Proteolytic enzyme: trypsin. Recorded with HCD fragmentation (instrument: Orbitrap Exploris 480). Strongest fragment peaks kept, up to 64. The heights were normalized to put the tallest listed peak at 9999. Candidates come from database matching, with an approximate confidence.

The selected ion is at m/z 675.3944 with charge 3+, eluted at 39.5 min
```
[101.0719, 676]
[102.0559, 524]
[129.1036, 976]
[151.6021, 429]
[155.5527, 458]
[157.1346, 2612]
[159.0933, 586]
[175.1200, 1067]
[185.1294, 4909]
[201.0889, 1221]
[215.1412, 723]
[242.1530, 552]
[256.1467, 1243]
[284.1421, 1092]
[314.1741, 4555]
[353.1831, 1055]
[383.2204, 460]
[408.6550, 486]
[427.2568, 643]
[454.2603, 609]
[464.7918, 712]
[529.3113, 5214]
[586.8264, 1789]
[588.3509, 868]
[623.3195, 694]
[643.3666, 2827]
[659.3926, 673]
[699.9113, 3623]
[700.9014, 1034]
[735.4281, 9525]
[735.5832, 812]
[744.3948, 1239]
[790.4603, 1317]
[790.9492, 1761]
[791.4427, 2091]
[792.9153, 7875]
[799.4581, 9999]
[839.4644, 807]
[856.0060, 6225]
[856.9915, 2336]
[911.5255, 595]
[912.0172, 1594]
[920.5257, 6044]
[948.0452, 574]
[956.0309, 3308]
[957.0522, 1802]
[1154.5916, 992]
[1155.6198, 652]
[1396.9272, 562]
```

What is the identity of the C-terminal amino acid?
The residue is arginine (R).

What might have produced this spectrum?
LAELQALLDERLAASLAAR (prob. 99%)

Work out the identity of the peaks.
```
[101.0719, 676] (imm(Q))
[102.0559, 524] (imm(E))
[129.1036, 976] (n/a)
[151.6021, 429] (n/a)
[155.5527, 458] (n/a)
[157.1346, 2612] (a2)
[159.0933, 586] (n/a)
[175.1200, 1067] (y1)
[185.1294, 4909] (b2)
[201.0889, 1221] (int(AE))
[215.1412, 723] (n/a)
[242.1530, 552] (int(LQ))
[256.1467, 1243] (n/a)
[284.1421, 1092] (n/a)
[314.1741, 4555] (b3)
[353.1831, 1055] (n/a)
[383.2204, 460] (n/a)
[408.6550, 486] (n/a)
[427.2568, 643] (b4)
[454.2603, 609] (n/a)
[464.7918, 712] (y9++)
[529.3113, 5214] (y10++)
[586.8264, 1789] (y11++)
[588.3509, 868] (y6)
[623.3195, 694] (n/a)
[643.3666, 2827] (y12++)
[659.3926, 673] (y7)
[699.9113, 3623] (y13++)
[700.9014, 1034] (n/a)
[735.4281, 9525] (y14++)
[735.5832, 812] (n/a)
[744.3948, 1239] (n/a)
[790.4603, 1317] (y15-H2O++)
[790.9492, 1761] (y15-NH3++)
[791.4427, 2091] (n/a)
[792.9153, 7875] (n/a)
[799.4581, 9999] (y15++)
[839.4644, 807] (n/a)
[856.0060, 6225] (y16++)
[856.9915, 2336] (n/a)
[911.5255, 595] (y17-H2O++)
[912.0172, 1594] (y17-NH3++)
[920.5257, 6044] (y17++)
[948.0452, 574] (n/a)
[956.0309, 3308] (y18++)
[957.0522, 1802] (n/a)
[1154.5916, 992] (n/a)
[1155.6198, 652] (y11-NH3)
[1396.9272, 562] (n/a)
```

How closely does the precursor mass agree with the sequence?
Computed m/z 675.3881, giving +9.3 ppm error.

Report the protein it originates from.
tRNA-2-methylthio-N(6)-dimethylallyladenosine synthase (miaB, A0A4P6HPP0, Solidesulfovibrio carbinolicus), residues 359 to 377.

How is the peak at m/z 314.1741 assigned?
Peak m/z 314.1741 -> b3: the first 3 residues (LAE), charge 1+.